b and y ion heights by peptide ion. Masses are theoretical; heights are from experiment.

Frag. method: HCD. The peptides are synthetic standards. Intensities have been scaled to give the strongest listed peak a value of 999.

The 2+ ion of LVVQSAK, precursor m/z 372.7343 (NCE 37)
147.113 460 y1
213.160 210 b2
218.150 350 y2
305.182 999 y3
433.241 260 y4
532.309 599 y5
631.377 160 y6

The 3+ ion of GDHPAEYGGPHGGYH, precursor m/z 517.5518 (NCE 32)
156.077 829 y1
173.056 10 b2
285.625 70 y5++
310.115 869 b3
319.140 50 y2
334.151 130 y6++
362.662 110 y7++
376.162 60 y3
391.172 110 y8++
407.167 20 b4
414.170 10 b8++
433.183 340 y4
472.704 210 y9++
478.204 30 b5
491.207 170 b10++
537.225 150 y10++
559.736 50 b11++
570.242 150 y5
572.744 220 y11++
588.247 40 b12++
607.247 70 b6
616.758 90 b13++
621.270 999 y12++
667.295 130 y6
689.800 30 y13++
698.289 80 b14++
724.316 110 y7
770.310 10 b7
781.338 330 y8
827.332 10 b8
884.353 80 b9
944.401 220 y9
1073.443 140 y10
1144.481 130 y11

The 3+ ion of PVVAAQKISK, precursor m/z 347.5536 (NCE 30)
147.113 290 y1
197.128 809 b2
234.145 849 y2
296.197 529 b3
337.713 160 y6++
367.234 569 b4
373.232 649 y7++
422.766 410 y8++
438.271 230 b5
475.324 410 y4
603.382 180 y5
674.420 589 y6
745.457 999 y7
844.525 140 y8